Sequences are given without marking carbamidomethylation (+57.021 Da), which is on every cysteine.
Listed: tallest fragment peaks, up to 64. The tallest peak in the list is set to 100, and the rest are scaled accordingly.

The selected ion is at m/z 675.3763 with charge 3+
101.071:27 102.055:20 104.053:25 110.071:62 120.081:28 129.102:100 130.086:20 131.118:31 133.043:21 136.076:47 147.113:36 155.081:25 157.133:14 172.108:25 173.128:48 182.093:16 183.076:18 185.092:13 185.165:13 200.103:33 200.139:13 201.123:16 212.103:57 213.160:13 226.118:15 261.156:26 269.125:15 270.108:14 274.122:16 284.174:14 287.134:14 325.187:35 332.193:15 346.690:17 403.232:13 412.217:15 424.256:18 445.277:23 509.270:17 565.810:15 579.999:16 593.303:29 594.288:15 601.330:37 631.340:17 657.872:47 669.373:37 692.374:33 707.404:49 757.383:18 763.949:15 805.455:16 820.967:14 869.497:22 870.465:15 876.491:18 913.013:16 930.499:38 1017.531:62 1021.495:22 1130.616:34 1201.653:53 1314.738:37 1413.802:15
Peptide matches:
#1 QASPNIVIALSGNKADLANK | firm
Molecular formula: C87H150N26O29 | Precursor error: +0.4 ppm | Explained intensity: 76% | Precursor neutral mass: 2023.107 Da | Stretches of unproven order: Q1-A2, G12-K14, A15-D16
Fragment ions:
- a1, 101.071
- y1-H2O, 129.102
- y1-NH3, 130.086
- y1, 147.113
- a2, 172.108
- int. LS-CO, 173.128
- b2-H2O, 182.093
- b2-NH3, 183.076
- int. SP, 185.092
- int. IV-CO, 185.165
- b2, 200.103
- int. KA, 200.139
- int. LS, 201.123
- int. PN, 212.103
- int. IV, 213.160
- y2, 261.156
- b3-H2O, 269.125
- b3-NH3, 270.108
- b3, 287.134
- int. PNI, 325.187
- y3, 332.193
- int. SPNI, 412.217
- int. PNIV, 424.256
- y4, 445.277
- y10²⁺, 509.270
- y11²⁺, 565.810
- y17³⁺, 579.999
- b6-H2O, 593.303
- b6-NH3, 594.288
- y12²⁺, 601.330
- y6, 631.340
- y13²⁺, 657.872
- prec-H2O³⁺, 669.373
- b7-H2O, 692.374
- y14²⁺, 707.404
- y15²⁺, 763.949
- b8-H2O, 805.455
- y16²⁺, 820.967
- y17²⁺, 869.497
- b9-H2O, 876.491
- y18²⁺, 913.013
- y9, 930.499
- y10, 1017.531
- y11, 1130.616
- y12, 1201.653
- y13, 1314.738
- y14, 1413.802

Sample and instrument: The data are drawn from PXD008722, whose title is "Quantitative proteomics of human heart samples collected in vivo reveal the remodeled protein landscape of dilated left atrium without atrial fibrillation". Material from Homo sapiens was analysed. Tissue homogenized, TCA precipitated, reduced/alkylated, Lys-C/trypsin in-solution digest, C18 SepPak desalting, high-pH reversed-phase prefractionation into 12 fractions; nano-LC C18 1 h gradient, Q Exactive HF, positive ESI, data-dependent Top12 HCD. Experimental condition: material: right atrium biopsy; clinical group: mitral valve regurgitation; fraction: 5. The protease used was trypsin. Which fragmentation method? HCD.